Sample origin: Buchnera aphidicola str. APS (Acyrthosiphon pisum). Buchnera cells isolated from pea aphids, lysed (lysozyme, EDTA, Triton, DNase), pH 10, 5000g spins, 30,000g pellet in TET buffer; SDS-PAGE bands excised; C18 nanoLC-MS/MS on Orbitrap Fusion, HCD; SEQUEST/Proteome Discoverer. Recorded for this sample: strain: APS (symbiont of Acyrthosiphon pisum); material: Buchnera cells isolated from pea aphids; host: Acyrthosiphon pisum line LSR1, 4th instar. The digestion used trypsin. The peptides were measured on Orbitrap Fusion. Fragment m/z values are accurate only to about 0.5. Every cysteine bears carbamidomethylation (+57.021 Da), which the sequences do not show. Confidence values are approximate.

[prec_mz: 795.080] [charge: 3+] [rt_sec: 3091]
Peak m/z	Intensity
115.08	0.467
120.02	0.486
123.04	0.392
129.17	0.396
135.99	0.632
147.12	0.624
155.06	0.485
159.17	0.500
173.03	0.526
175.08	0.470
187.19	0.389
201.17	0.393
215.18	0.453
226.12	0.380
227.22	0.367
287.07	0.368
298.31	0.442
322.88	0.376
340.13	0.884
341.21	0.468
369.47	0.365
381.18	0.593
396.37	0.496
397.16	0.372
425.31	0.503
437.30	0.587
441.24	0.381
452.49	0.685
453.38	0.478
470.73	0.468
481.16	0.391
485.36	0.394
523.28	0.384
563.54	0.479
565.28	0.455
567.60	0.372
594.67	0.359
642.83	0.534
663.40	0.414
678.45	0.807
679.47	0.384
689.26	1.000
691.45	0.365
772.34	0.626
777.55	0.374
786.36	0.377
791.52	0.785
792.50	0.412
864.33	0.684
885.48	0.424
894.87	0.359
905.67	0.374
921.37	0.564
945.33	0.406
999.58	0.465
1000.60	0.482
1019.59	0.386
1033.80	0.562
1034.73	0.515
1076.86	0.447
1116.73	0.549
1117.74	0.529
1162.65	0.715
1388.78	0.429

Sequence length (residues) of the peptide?
21 amino acid residues.

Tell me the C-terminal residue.
K = lysine.

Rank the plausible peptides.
{"FGIPQNPIQIIYNIEGCHAAK": "confident"}

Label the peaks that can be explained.
  147.12 y1
  772.34 y7
  885.48 y8
  999.58 y9
  1162.65 y10
  1388.78 y12
  864.33 y15(2+)
  921.37 y16(2+)
  1033.80 y18(2+)
  120.02 immonium F
  135.99 immonium Y

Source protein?
6-phosphogluconolactonase (pgl, P57380), residues 113 to 133.

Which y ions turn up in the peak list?
y1, y7, y8, y9, y10, y12, y15, y16 and y18.

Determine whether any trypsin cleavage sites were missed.
None were missed.